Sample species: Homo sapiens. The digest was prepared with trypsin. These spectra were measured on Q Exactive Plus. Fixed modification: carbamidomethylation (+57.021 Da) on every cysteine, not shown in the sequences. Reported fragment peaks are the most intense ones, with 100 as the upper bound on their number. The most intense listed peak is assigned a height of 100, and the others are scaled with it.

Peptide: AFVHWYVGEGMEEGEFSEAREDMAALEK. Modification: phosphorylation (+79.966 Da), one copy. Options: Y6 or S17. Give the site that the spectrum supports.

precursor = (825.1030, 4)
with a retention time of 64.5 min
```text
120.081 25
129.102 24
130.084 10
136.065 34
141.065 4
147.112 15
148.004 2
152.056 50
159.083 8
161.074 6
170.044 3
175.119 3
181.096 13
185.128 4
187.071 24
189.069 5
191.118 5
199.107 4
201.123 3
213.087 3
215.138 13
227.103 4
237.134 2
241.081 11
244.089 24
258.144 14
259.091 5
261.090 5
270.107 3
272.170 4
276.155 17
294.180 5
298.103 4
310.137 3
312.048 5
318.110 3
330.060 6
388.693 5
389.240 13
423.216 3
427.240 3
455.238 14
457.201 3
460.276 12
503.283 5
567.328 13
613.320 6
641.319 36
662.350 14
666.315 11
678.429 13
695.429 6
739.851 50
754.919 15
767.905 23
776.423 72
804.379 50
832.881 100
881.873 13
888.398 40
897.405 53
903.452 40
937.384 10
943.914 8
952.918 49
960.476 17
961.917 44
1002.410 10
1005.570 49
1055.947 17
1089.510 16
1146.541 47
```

It is on S17, making the peptide AFVHWYVGEGMEEGEFS[+79.9663]EAREDMAALEK. The modification must be on S17, not on Y6, to fit b7+ at 903.452, b8+ at 960.476 and b10+ at 1146.541.

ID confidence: very strong, 99%
Explained peaks:
120.08  imm. F
129.10  y1-H2O+
130.08  y1-NH3+
147.11  y1+
161.07  int(GM-CO)
185.13  int(AL)
187.07  int(GE)
189.07  int(GM)
191.12  a2+
237.13  int(VH)
241.08  int(EE-H2O)
258.14  y2-H2O+
259.09  int(EE)
261.09  int(ME)
276.16  y2+
318.11  int(EGM)
389.24  y3+
423.22  int(VHW)
455.24  b4+
460.28  y4+
613.32  a5+
641.32  b5+
662.35  y6+
666.32  y12-H3PO4++
739.85  y13-H3PO4++
804.38  b6+
832.88  y15-H3PO4++
881.87  y15++
888.40  y8-H2O+
897.41  y16-H3PO4++
903.45  b7+
937.38  y16-H2O++
960.48  b8+
961.92  y17-H3PO4++
1002.41  y17-NH3++
1055.95  y19-H3PO4++
1089.51  b9+
1146.54  b10+